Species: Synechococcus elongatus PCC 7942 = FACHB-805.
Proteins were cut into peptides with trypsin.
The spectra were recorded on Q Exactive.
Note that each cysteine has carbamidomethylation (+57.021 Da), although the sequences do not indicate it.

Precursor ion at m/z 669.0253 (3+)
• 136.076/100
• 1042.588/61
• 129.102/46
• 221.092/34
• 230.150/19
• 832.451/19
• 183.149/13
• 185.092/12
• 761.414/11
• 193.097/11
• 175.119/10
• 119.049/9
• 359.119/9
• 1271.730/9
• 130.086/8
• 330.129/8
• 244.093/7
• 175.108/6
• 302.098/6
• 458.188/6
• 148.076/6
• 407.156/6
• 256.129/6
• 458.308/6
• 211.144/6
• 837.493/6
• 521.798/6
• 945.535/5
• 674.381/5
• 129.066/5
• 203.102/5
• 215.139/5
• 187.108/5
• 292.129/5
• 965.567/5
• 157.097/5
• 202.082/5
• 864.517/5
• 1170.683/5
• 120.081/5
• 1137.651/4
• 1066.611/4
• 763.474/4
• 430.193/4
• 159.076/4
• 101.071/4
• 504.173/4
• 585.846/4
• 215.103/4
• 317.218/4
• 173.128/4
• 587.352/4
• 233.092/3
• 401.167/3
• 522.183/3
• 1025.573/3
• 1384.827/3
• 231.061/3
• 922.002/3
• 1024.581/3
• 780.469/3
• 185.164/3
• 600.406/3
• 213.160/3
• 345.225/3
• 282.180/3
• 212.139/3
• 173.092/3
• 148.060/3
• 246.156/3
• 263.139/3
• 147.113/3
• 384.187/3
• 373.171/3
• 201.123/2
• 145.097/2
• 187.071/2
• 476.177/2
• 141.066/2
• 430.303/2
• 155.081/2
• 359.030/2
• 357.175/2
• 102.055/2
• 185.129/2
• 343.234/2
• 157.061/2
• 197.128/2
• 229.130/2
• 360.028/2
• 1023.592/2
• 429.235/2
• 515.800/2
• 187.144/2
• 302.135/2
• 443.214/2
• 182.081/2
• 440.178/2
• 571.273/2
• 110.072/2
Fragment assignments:
ion	m/z
y1	175.119
y2	246.156
y3	345.225
y4	458.308
y5	587.352
y6	674.381
y7	761.414
y8	832.451
y9	945.535
y10	1042.588
y10 2+	521.798
y11	1170.683
y11 2+	585.846
y12	1271.730
y13	1384.827
b2	221.092
b3	292.129
b4	407.156
b5	522.183
y2-NH3	229.130
y10-H2O	1024.581
b5-H2O	504.173
a2	193.097
int(GA-CO)	101.071
int(GA)	129.066
int(AS-H2O)	141.066
int(AS)	159.076
int(PI-CO)	183.149
int(IA)	185.129
int(VI-CO)	185.164
int(AD)	187.071
int(DV-CO)	187.108
int(IT-CO)	187.144
int(IT-H2O)	197.128
int(PI)	211.144
int(TK-H2O)	212.139
int(VI)	213.160
int(DV)	215.103
int(IT)	215.139
int(TK)	230.150
int(DD)	231.061
int(GAD)	244.093
int(PIA)	282.180
int(ADD)	302.098
int(DDV)	330.129
int(ITK)	343.234
int(GADD)	359.119
int(ADDV)	401.167
int(DVIT)	429.235
int(DDVI)	443.214
imm E	102.055
imm Y	136.076
Best match: YGADDVITKPIASSELVAR
Match confidence: confident
Other contenders: none found
Elemental formula: C88H145N23O30 | Calculated mass: 2004.0528 Da | Precursor error: +0.6 ppm | Explained intensity: 67% | Measured neutral mass: 2004.054 Da | Order taken from the database: Y1-G2